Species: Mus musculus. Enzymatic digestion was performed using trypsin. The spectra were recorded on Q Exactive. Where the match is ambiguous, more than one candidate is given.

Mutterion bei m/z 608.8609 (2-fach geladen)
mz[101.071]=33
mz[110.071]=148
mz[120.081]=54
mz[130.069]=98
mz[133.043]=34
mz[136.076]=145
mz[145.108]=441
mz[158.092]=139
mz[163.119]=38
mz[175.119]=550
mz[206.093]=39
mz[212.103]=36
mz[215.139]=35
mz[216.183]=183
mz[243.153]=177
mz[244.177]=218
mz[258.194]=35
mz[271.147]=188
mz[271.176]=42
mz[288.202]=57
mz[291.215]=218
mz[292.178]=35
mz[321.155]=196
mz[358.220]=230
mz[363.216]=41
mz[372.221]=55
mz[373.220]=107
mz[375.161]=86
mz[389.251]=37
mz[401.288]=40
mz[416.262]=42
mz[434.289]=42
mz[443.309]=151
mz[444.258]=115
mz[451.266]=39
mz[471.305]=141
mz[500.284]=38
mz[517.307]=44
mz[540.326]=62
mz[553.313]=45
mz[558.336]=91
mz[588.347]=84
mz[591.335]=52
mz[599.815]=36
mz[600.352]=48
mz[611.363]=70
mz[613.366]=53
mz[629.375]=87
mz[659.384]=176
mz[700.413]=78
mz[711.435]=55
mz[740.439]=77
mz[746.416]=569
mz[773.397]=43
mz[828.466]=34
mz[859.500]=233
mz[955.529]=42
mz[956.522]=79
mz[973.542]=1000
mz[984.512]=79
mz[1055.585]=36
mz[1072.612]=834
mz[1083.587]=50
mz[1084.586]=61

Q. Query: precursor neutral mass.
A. With 1.00728 as the proton mass, (m/z − 1.00728) × 2 = 1215.707 Da.

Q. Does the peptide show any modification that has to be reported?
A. Yes. What should be reported: an iTRAQ 4-plex tag on the N-terminus.

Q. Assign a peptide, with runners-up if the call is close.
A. [iTRAQ4plex]-VNLSAAQTLR (secure)

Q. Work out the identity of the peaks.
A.
mz,ion
101.071,immonium Q
145.108,intact tag
158.092,y1-NH3
175.119,y1
215.139,internal TL
216.183,a1
244.177,b1
271.176,y2-NH3
288.202,y2
358.220,b2
372.221,y3-NH3
389.251,y3
443.309,a3
471.305,b3
500.284,y4-NH3
517.307,y4
540.326,b4-H2O
558.336,b4
588.347,y5
600.352,precursor-NH3++
611.363,b5-H2O
629.375,b5
659.384,y6
700.413,b6
746.416,y7
828.466,b7
859.500,y8
955.529,y9-H2O
956.522,y9-NH3
973.542,y9

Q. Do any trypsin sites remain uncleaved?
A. The peptide contains none.

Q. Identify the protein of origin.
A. Programmed cell death protein 10 (Pdcd10, Q8VE70), residues 36 to 45.

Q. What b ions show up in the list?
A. b1, b2, b3, b4, b5, b6 and b7.

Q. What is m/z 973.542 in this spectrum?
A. The peak at m/z 973.542 is the ion y9, which here means the last 9 residues (NLSAAQTLR), charge 1+.